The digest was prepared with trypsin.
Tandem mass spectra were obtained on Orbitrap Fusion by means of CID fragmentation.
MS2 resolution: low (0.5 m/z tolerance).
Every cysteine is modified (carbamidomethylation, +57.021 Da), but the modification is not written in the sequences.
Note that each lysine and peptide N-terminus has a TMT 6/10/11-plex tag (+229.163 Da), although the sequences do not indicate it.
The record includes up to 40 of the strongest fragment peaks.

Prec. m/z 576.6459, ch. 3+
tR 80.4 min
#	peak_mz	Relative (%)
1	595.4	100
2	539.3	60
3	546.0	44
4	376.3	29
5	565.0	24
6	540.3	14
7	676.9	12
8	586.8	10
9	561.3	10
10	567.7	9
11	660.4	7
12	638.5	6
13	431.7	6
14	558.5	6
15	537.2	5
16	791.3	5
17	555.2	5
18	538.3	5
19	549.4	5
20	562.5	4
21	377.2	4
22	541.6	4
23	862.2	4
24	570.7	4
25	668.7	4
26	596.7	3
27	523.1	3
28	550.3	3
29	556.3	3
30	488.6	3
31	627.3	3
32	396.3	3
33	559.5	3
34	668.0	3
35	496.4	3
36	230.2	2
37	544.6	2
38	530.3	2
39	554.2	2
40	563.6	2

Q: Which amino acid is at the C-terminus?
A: It is lysine (K).

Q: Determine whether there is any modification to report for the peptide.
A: Nope.

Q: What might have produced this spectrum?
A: EAMVMANNVYK
Reliability: very strong, 99%

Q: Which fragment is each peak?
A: 376.3 [y(1)+ +K], 539.3 [y(2)+ +Y], 638.5 [y(3)+ +V], 561.3 [b(3)+ +EAM], 660.4 [b(4)+ +V], 396.3 [b(5)++ +M], 431.7 [b(6)++ +A], 546.0 [b(8)++ +NN], 595.4 [b(9)++ +V], 676.9 [b(10)++ +Y], 586.8 [b(9)-H2O++ or b(9)-NH3++], 377.2 [y(1)+ 13C], 540.3 [y(2)+ 13C], 562.5 [b(3)+ 13C]